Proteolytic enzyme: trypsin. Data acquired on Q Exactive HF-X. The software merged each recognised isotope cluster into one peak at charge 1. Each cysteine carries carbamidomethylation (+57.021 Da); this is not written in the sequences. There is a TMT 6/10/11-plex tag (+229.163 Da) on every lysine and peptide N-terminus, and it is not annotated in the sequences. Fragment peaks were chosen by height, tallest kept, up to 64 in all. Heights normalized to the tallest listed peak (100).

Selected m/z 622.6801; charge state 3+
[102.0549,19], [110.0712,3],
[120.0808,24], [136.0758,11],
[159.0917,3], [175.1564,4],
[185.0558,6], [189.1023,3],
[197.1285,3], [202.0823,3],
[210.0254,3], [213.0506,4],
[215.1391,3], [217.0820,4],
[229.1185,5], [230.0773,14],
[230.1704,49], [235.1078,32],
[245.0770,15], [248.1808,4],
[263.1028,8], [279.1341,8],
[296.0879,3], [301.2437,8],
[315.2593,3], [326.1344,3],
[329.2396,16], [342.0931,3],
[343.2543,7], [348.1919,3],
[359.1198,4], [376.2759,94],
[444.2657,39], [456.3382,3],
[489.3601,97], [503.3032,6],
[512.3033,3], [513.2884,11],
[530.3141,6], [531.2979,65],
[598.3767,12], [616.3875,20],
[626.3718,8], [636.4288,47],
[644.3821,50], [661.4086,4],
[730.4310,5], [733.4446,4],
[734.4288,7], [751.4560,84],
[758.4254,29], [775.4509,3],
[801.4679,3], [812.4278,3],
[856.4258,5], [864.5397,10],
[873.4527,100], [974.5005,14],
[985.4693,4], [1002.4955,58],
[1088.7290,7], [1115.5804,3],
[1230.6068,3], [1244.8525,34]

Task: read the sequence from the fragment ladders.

The precursor ion (m/z 622.6801, charge 3+) has a neutral mass of 1865.018 Da.

From a start of water plus a proton (19.018), the y ions read from the C-terminal end:
y1 376.2759: +357.2581 = K(+229.16)
y2 489.3601: +113.0842 = L/I
y3 636.4288: +147.0687 = F
y4 751.4560: +115.0272 = a mass that would fit D
y5 864.5397: +113.0837 = L/I
Between the last y ion and the whole peptide (MH+): 1001.49 = a gap, not read here

b series from the N-terminal end, starting value H+ (1.007):
b1 329.2396: +328.2323 = V with the terminal +229.16
b2 444.2657: +115.0261 = D
b3 531.2979: +87.0322 = S
b4 644.3821: +113.0842 = L/I
b5 758.4254: +114.0433 = N
b6 873.4527: +115.0273 = D
b7 1002.4955: +129.0428 = E
b8 1115.5804: +113.0849 = L/I
b9 1230.6068: +115.0264 = a mass that would fit D
Gap between the last b ion and the whole peptide (MH+, less water): 617.41 = a gap, not read here

That gives VDSLNDEL<115.0264>FLK; these steps do not settle the rest. L = Leu or Ile.

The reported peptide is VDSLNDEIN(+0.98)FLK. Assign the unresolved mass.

- N(+0.98): calculated 115.027, observed 115.0264
Its calculated mass is 1865.019 Da, and the precursor gives 1865.018.

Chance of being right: 99%
Fragment assignments:
- 376.2759: y1 +K
- 489.3601: y2 +L
- 636.4288: y3 +F
- 751.4560: y4 +N(+0.98)
- 864.5397: y5 +I
- 329.2396: b1 +V
- 444.2657: b2 +D
- 531.2979: b3 +S
- 644.3821: b4 +L
- 758.4254: b5 +N
- 873.4527: b6 +D
- 1002.4955: b7 +E
- 1115.5804: b8 +I
- 1230.6068: b9 +N(+0.98)
- 733.4446: y4-H2O
- 734.4288: y4-NH3
- 513.2884: b3-H2O
- 626.3718: b4-H2O
- 856.4258: b6-NH3
- 985.4693: b7-NH3
- 301.2437: a1
- 503.3032: a3
- 616.3875: a4
- 730.4310: a5
- 974.5005: a7
- 202.0823: int(ND-CO)
- 217.0820: int(DE-CO)
- 229.1185: int(IN(+0.98))
- 230.0773: int(ND)
- 235.1078: int(N(+0.98)F-CO)
- 245.0770: int(DE)
- 263.1028: int(N(+0.98)F)
- 359.1198: int(NDE)
- 102.0549: imm(E)
- 120.0808: imm(F)
- 230.1704: whole tag